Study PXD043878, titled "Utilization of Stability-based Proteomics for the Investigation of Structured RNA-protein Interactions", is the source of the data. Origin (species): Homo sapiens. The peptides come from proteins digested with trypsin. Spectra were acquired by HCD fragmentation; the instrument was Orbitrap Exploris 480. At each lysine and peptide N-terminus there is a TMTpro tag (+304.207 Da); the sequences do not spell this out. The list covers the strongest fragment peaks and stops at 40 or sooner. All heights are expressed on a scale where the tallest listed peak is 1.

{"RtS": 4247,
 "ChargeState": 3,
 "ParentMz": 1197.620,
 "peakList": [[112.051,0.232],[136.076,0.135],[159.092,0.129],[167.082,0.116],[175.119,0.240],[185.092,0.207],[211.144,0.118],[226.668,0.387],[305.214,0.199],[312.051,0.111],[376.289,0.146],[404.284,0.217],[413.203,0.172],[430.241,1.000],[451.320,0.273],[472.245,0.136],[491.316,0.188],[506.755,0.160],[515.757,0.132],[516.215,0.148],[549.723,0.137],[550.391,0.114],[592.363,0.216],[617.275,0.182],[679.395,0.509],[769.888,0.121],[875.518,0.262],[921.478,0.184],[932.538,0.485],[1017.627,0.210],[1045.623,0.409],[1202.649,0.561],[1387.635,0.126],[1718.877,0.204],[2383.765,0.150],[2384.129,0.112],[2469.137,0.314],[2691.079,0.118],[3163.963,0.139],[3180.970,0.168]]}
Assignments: y1 175.119, y4 430.241, y9 921.478, y12 1202.649, y18 1718.877, b1 404.284, b2 491.316, b3 592.363, b4 679.395, b6 875.518, b7 932.538, b8 1045.623, a1 376.289, a8 1017.627, internal SP-18 167.082, internal SP 185.092, internal LP 211.144, internal PSID 413.203, cleaved tag 305.214
Sequences that fit: {"VSTSPVGLPSIDPSGSSPSSSSAPLASFSGIPGTR": "90%"}
PTMs: only the fixed ones | Theoretical neutral mass: 3589.8436 Da | Matched intensity: 62% | Bonds covered: 12 of 34 | Precursor neutral mass: 3589.838 Da | Residues whose order the peaks leave open: P5-V6, P9-S17, P18-A23, P24-A26, S27-I31, P32-T34